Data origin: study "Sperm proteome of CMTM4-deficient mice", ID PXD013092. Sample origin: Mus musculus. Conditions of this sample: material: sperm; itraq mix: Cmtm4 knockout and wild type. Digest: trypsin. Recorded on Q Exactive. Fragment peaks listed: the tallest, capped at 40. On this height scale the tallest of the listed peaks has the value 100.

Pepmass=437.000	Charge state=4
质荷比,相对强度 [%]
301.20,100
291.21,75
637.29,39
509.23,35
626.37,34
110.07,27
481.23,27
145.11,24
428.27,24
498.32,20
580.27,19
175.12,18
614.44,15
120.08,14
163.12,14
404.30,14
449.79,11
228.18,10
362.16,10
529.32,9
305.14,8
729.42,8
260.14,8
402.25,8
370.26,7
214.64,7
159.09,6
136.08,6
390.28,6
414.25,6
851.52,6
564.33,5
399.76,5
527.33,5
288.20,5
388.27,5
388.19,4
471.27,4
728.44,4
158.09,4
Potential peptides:
- (+144.10)-C(+57.02)GFAGLPK(+144.10)PTHK(+144.10) [90%]
Mods: an iTRAQ 4-plex tag on the N-terminus, carbamidomethylation on C1, an iTRAQ 4-plex tag on K8 and an iTRAQ 4-plex tag on K12; Calculated mass: 1743.9820 Da; Explained intensity: 59%; Bond coverage: 11 of 11; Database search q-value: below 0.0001; Residues the ladder does not order: none
Peaks accounted for:
291.21 → y1
428.27 → y2
214.64 → y2²⁺
529.32 → y3
626.37 → y4
449.79 → y5²⁺
498.32 → y6²⁺
305.14 → b1
362.16 → b2
509.23 → b3
580.27 → b4
637.29 → b5
481.23 → a3
370.26 → internal PK(+144.10)
110.07 → immonium H
120.08 → immonium F
145.11 → whole tag